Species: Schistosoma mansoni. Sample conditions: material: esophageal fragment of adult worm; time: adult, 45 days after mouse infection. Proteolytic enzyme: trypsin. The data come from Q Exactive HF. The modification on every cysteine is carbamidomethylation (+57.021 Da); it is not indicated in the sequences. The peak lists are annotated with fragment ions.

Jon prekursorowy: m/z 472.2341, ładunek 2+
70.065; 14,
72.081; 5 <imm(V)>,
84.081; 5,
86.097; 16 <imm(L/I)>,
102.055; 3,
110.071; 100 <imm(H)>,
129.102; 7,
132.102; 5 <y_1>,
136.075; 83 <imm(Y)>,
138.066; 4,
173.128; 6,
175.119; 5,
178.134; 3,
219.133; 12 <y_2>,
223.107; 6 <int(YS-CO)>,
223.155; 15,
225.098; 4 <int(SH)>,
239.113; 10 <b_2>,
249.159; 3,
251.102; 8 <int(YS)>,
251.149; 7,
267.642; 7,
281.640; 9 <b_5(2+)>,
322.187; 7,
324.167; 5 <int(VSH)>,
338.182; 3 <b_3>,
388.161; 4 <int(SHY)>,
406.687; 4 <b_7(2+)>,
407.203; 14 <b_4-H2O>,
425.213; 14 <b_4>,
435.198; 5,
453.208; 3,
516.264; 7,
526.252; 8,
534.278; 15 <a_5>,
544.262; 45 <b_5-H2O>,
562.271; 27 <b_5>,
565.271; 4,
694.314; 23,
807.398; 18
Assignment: HTVSHYSI [very strong]
Modifications: none
Chemical formula: C42H62N12O13
Theoretical neutral mass: 942.4559 Da
Precursor mass error: -2.4 ppm
Matched intensity: 72%
Taxon: Schistosoma mansoni
Order not shown by the fragments: H1-T2